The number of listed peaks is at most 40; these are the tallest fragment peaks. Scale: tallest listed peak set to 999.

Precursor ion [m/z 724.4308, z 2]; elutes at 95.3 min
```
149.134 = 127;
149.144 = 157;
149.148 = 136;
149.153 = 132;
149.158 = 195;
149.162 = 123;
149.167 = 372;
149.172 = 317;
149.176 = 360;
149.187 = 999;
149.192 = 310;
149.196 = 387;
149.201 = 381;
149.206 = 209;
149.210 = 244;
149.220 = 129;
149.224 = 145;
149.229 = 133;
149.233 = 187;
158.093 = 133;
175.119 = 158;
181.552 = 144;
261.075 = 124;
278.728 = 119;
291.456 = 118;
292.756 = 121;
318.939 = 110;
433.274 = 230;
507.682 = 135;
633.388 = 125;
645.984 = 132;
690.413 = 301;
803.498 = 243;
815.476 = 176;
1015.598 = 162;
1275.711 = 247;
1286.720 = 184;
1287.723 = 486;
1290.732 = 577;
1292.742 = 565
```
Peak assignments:
158.093	y1-17
175.119	y1
433.274	b1
633.388	b3
690.413	b4
803.498	b5
815.476	y8
1015.598	y10
Peptide: [+304.2071]-QVTGIITQGAR (0.99)
Monoisotopic mass: 1446.8479 Da
Intensity explained: 16%
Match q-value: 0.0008
Protein's organism: Mus musculus

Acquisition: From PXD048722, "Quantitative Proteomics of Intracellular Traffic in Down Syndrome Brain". Species of origin: Mus musculus. Experimental condition: strain: Ts65Dn x B6C3F1 offspring; material: cerebral cortex synaptic fraction; extract: Triton-insoluble synaptic fraction. The protease here was trypsin. Acquisition was done on Orbitrap Fusion.